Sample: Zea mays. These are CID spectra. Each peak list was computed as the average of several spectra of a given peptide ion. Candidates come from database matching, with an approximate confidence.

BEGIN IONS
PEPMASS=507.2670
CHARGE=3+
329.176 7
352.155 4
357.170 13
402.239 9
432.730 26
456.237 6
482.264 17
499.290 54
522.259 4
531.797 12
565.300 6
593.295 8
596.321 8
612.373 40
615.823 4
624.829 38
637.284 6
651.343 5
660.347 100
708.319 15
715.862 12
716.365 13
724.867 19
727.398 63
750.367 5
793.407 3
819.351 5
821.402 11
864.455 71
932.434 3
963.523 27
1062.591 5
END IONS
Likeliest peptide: AEAGEVVHDLPGGLR
Assignment confidence: secure
Modifications: none
Molecular formula: C65H106N20O22
Matched intensity: 87%
Bonds covered: 11 of 14
Annotated peaks: 352.155 = internal VHD, 357.170 = internal AGEV, 402.239 = y4, 432.730 = y8 2+, 482.264 = y9 2+, 499.290 = y5, 531.797 = y10 2+, 596.321 = y11 2+, 612.373 = y6, 615.823 = y12-H2O 2+, 624.829 = y12 2+, 651.343 = y13-H2O 2+, 660.347 = y13 2+, 715.862 = y14-H2O 2+, 716.365 = y14-H2O 2+ M+1, 724.867 = y14 2+, 727.398 = y7, 864.455 = y8, 963.523 = y9, 1062.591 = y10